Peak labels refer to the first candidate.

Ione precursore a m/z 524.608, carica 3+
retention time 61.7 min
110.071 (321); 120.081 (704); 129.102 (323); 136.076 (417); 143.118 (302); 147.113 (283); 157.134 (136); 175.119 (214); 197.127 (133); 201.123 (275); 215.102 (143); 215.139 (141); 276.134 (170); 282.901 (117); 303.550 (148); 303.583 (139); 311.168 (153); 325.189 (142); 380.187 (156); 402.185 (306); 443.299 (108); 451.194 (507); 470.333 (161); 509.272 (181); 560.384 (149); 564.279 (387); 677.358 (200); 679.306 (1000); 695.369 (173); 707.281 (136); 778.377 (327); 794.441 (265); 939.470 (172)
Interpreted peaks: none
Match: no confident match

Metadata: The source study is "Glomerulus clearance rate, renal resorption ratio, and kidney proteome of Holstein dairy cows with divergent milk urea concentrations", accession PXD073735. organism=Bos taurus. Proteins were subjected to digestion with trypsin. Which instrument? Q Exactive HF.